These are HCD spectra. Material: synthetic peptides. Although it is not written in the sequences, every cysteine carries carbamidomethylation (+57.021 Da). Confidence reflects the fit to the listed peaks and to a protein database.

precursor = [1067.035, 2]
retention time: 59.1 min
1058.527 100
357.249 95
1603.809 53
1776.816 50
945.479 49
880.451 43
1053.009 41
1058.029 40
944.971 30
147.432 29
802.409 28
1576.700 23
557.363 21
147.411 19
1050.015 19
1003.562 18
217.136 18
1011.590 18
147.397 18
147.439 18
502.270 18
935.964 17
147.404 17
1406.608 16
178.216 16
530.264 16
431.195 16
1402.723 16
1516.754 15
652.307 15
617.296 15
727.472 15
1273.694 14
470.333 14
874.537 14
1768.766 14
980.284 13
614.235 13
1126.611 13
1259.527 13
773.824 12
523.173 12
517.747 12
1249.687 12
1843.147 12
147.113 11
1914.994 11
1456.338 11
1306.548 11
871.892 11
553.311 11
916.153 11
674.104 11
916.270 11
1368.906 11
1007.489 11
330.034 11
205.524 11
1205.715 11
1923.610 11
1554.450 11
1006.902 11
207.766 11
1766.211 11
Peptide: MLEGVSNEFDHFGISLPLK
Estimated confidence: 99%
Runners-up: none
PTMs: none; Chemical formula: C97H149N23O29S; Explained intensity: 61%
What each peak is: [(147.113, "y(1)"), (357.249, "y(3)"), (470.333, "y(4)"), (557.363, "y(5)"), (727.472, "y(7)"), (874.537, "y(8)"), (1011.590, "y(9)"), (1126.611, "y(10)"), (1273.694, "y(11)"), (1402.723, "y(12)"), (1516.754, "y(13)"), (1603.809, "y(14)"), (802.409, "y(14)^2"), (880.451, "y(16)^2"), (944.971, "y(17)^2"), (431.195, "b(4)"), (530.264, "b(5)"), (617.296, "b(6)"), (1259.527, "b(11)"), (1406.608, "b(12)"), (1576.700, "b(14)"), (1776.816, "b(16)"), (935.964, "y(17)-H2O^2"), (217.136, "a(2)"), (502.270, "a(5)"), (1058.029, "precursor-H2O^2"), (1058.527, "precursor-NH3^2"), (945.479, "y(17)^2 13C")]